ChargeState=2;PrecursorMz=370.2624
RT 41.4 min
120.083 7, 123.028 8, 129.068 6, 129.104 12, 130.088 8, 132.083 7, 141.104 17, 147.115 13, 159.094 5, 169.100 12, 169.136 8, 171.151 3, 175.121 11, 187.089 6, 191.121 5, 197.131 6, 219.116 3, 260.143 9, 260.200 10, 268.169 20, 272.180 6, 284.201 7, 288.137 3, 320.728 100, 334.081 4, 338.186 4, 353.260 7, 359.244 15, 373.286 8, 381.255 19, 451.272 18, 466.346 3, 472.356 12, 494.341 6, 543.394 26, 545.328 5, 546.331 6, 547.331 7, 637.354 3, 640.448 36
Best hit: VPAVILK
Reliability: confident, 99%
Other possibilities: none in contention
PTMs: none
Elemental formula: C36H66N8O8
Calculated monoisotopic mass: 738.5004 Da
Share of listed intensity explained: 68%
Cleavages seen: 6 of 6
Source protein: Alpha-galactosidase (C122C_0863, A0A9Q3XTL8)
Precursor neutral mass: 738.510 Da
Order taken from the database: none
Fragment ions:
120.083 7 <unassigned>, 123.028 8 <unassigned>, 129.068 6 <unassigned>, 129.104 12 <y1-H2O>, 130.088 8 <y1-NH3>, 132.083 7 <unassigned>, 141.104 17 <internal PA-CO>, 147.115 13 <y1>, 159.094 5 <unassigned>, 169.100 12 <internal PA>, 169.136 8 <a2>, 171.151 3 <unassigned>, 175.121 11 <unassigned>, 187.089 6 <unassigned>, 191.121 5 <unassigned>, 197.131 6 <b2>, 219.116 3 <unassigned>, 260.143 9 <unassigned>, 260.200 10 <y2>, 268.169 20 <b3>, 272.180 6 <unassigned>, 284.201 7 <internal AVI>, 288.137 3 <unassigned>, 320.728 100 <y6(2+)>, 334.081 4 <unassigned>, 338.186 4 <unassigned>, 353.260 7 <unassigned>, 359.244 15 <unassigned>, 373.286 8 <y3>, 381.255 19 <internal PAVI>, 451.272 18 <unassigned>, 466.346 3 <unassigned>, 472.356 12 <y4>, 494.341 6 <internal PAVIL>, 543.394 26 <y5>, 545.328 5 <unassigned>, 546.331 6 <unassigned>, 547.331 7 <unassigned>, 637.354 3 <unassigned>, 640.448 36 <y6>

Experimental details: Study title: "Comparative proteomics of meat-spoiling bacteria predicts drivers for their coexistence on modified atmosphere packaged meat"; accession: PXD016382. The sample: material: bacterial cells; medium: meat simulation medium; time: exponential growth phase. For digestion, trypsin was used. How were the spectra acquired? On Q Exactive HF-X, using HCD.